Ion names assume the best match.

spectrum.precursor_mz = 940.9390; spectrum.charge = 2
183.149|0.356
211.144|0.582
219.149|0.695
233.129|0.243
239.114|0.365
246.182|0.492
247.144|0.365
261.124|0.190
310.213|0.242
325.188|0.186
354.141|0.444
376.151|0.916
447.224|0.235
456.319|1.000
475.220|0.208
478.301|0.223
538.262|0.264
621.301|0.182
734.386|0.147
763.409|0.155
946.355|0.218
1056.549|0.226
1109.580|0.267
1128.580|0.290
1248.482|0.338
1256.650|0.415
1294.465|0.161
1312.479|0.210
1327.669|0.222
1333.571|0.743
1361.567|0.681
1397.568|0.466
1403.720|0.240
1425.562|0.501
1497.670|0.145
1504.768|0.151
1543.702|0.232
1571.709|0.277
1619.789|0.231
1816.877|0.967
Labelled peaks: 246.182 = y2, 456.319 = y4, 1109.580 = y10, 1256.650 = y11, 1403.720 = y12, 1504.768 = y13, 1619.789 = y14, 1312.479 = b11, 1425.562 = b12, 946.355 = b8-CH4SO, 1248.482 = b11-CH4SO, 1294.465 = b11-H2O, 1361.567 = b12-CH4SO, 1571.709 = b14-CH4SO, 1397.568 = a12, 310.213 = int(PLV)
Proposed peptide: NM[+15.9949]DTFFTDQSSIPLVK plus a sodium ion in place of a proton (+21.982 Da), site not determined
Confidence: probable, 90%
Neutral mass: 1879.863 Da

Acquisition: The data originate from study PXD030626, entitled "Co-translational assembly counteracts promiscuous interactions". Organism: Saccharomyces cerevisiae. Sample conditions: material: affinity pull-down eluate. Cleaved with trypsin. The mass spectrometer was Orbitrap Fusion Lumos. Charge deconvolution was applied to those fragments whose charge was readable.